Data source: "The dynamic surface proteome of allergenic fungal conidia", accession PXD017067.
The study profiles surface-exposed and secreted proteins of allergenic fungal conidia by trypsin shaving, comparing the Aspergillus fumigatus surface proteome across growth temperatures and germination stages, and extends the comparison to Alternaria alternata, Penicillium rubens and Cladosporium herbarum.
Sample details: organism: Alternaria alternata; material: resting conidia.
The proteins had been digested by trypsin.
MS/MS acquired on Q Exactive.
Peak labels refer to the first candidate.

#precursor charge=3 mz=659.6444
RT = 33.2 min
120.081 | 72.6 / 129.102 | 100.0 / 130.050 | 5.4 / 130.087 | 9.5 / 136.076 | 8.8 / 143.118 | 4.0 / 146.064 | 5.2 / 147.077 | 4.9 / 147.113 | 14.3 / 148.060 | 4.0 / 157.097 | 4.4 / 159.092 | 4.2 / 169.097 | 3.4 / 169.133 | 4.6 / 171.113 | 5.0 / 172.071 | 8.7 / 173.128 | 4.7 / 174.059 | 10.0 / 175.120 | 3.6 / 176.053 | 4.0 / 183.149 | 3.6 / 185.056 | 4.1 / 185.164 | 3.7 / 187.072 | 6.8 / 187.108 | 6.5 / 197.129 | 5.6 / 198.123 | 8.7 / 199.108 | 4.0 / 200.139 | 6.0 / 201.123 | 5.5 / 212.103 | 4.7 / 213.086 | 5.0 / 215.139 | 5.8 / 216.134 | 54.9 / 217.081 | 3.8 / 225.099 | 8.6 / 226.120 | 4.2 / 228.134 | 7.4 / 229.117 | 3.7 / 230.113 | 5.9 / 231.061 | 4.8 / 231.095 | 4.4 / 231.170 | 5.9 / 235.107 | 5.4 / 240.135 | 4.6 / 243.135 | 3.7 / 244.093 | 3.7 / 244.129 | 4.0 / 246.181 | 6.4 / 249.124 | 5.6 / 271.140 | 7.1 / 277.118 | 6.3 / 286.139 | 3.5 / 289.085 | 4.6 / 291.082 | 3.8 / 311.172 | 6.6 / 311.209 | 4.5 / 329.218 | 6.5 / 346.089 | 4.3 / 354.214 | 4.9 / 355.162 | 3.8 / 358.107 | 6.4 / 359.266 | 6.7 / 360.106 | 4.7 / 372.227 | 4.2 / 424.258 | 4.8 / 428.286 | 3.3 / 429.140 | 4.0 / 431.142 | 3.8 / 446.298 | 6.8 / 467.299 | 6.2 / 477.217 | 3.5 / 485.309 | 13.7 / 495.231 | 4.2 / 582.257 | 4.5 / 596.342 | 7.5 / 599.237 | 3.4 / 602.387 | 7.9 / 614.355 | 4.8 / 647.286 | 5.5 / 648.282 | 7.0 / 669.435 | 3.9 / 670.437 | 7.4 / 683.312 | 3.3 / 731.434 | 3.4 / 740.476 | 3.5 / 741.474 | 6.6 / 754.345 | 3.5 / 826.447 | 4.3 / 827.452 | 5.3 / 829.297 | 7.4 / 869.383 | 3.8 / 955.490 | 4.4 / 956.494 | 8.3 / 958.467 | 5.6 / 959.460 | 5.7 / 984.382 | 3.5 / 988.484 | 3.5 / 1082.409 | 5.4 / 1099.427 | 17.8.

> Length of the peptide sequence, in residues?
Length: 19 residues.

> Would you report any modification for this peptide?
No reportable modification.

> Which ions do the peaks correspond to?
y2 231.170, y3 359.266, y4 446.298, y6 602.387, y7 731.434, b2 172.071, b3 271.140, b5 495.231, b6 582.257, b7 683.312, b8 754.345, b9 869.383, b11 1099.427, y4-H2O 428.286, y4-NH3(2+) 215.139, b5-H2O 477.217, b11-NH3 1082.409, internal GVS-H2O 226.120, internal GVS 244.129, internal EGV 286.139, internal SKI-H2O 311.209, internal SKI 329.218, internal DDD 346.089, imm(F) 120.081

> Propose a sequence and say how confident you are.
NGVSHSTADDDFEGVSKIV
Chance of being right: 99%

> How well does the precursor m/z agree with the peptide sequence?
Theoretical m/z 659.6447; mass error -0.5 ppm.

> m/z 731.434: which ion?
m/z 731.434 is identified as y7, representing the last 7 residues (EGVSKIV), charge 1+.

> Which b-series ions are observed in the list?
b2, b3, b5, b6, b7, b8, b9 and b11.